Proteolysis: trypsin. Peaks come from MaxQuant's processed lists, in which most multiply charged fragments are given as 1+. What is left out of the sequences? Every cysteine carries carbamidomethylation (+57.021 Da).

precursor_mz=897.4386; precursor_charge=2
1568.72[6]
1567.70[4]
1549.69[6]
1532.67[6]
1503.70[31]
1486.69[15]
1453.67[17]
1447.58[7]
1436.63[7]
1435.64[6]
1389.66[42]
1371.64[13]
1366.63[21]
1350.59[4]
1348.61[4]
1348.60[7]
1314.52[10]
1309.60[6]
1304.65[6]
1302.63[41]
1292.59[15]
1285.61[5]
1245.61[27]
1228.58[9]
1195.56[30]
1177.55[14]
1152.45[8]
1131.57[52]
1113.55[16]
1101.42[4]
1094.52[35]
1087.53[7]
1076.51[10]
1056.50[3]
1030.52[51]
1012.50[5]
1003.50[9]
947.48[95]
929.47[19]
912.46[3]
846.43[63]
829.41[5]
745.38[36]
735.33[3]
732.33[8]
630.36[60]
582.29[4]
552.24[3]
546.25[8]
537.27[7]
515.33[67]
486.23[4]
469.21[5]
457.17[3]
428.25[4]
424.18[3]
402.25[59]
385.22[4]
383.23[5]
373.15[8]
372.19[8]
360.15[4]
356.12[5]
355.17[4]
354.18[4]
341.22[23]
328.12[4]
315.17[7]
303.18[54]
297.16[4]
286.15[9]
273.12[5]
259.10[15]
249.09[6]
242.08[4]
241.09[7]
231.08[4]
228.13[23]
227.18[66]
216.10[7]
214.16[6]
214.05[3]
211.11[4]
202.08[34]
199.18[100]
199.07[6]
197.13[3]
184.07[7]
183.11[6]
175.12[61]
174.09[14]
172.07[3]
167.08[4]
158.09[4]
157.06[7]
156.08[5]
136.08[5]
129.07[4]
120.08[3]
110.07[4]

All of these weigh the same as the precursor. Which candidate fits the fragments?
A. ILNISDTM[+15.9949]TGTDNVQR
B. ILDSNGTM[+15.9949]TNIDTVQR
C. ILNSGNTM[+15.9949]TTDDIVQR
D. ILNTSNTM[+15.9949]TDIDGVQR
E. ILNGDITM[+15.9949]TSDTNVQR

The answer is C, ILNSGNTM[+15.9949]TTDDIVQR.

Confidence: near certain
Fragment assignments: 199.18 is a2, 947.48 is y8, 515.33 is y4, 227.18 is b2, 846.43 is y7, 175.12 is y1, 630.36 is y5, 402.25 is y3, 303.18 is y2, 1131.57 is y10-CH4SO, 1030.52 is y9-CH4SO, 1389.66 is y13-CH4SO, 1302.63 is y12-CH4SO, 745.38 is y6, 1094.52 is y9, 202.08 is NS internal, 1503.70 is y14-CH4SO, 1195.56 is y10, 1245.61 is y11-CH4SO, 341.22 is b3, 228.13 is LN internal, 1366.63 is y12, 929.47 is y8-H2O, 1453.67 is y13, 259.10 is NSG internal, 1292.59 is y11-NH3, 1177.55 is y10-H2O, 174.09 is NS-CO internal, 1076.51 is y9-H2O, 286.15 is y2-NH3, 373.15 is NSGN internal, 372.19 is LNSG internal, 315.17 is LNS internal, 241.09 is NSG-H2O internal, 1436.63 is y13-NH3, 216.10 is NT internal, 184.07 is NS-H2O internal, 1435.64 is y13-H2O, 1309.60 is y11, 249.09 is TM[+15.9949] internal, 1549.69 is y14-H2O, 273.12 is GNT internal, 829.41 is y7-NH3, 1567.70 is y14, 1348.61 is y12-H2O, 428.25 is b4, 360.15 is SGNT internal, 385.22 is y3-NH3, 297.16 is LNS-H2O internal, 158.09 is y1-NH3, 231.08 is TM[+15.9949]-H2O internal, 582.29 is b6-NH3, 172.07 is GN internal